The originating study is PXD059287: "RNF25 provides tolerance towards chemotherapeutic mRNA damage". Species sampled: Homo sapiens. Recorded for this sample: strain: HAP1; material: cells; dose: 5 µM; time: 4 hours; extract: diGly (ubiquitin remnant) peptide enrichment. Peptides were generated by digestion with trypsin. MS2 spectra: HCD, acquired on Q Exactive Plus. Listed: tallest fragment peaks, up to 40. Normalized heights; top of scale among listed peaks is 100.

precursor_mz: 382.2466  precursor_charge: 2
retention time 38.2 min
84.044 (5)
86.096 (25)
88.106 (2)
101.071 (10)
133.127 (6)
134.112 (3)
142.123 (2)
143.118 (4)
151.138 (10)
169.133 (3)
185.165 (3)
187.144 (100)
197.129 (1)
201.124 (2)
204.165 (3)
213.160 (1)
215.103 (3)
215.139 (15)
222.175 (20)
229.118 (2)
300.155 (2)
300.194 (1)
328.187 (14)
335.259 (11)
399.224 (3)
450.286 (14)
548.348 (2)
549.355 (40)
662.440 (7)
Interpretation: TLVDIAK(+4.03)
Probability correct: 95%
Mods: a SILAC label on K7; Calculated mass: 762.4789 Da; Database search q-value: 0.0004
Peak annotations: 86.096 immonium L/I; 133.127 y1-H2O; 134.112 y1-NH3; 151.138 y1; 185.165 internal LV-CO; 187.144 a2; 197.129 b2-H2O; 201.124 internal DI-CO; 204.165 y2-H2O; 213.160 internal LV; 215.103 internal VD; 215.139 b2; 222.175 y2; 229.118 internal DI; 300.155 internal DIA; 328.187 internal LVD; 335.259 y3; 399.224 internal VDIA; 450.286 y4; 549.355 y5; 662.440 y6